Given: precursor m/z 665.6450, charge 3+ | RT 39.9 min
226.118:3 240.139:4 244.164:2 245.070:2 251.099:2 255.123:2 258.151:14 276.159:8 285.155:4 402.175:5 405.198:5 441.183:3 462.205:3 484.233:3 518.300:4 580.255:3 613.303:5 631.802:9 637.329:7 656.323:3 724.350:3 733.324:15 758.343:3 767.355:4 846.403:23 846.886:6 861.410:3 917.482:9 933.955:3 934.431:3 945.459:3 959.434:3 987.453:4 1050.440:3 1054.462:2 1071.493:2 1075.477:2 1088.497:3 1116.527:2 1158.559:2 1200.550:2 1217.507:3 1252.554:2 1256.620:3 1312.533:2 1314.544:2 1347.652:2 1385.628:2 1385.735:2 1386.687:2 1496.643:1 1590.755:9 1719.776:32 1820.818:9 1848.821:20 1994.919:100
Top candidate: AQFDRDLVGRDEMGEEK
Certainty: almost certain, 99%
Competing matches: none found
Mods: none | Precursor mass error: -1.6 ppm | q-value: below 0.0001 | Measured neutral mass: 1993.913 Da | Stretches of unproven order: A1-D4, R5-D6, G9-D11, E12-M13
Fragment assignments:
y2+: 276.159
y3+: 405.198
y9+: 1050.440
y11++: 631.802
b4+: 462.205
b6+: 733.324
b7+: 846.403
b11++: 637.329
b13++: 767.355
b14+: 1590.755
b15+: 1719.776
b16+: 1848.821
b11-NH3+: 1256.620
b12-NH3+: 1385.628
b13-H2O++: 758.343
a16+: 1820.818
precursor+: 1994.919

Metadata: The specimen is from Oncorhynchus mykiss. Posterior intestinal mucosa scraped, pooled from 3 fish, lysed in urea/thiourea/CHAPS buffer, FASP digestion with trypsin/Lys-C, iRT peptides spiked; microflow C18 LC on TripleTOF 5600+, information-dependent acquisition (Top-40) for library, SWATH for quantification. Digestion protease: trypsin. Spectra were acquired on TripleTOF 5600.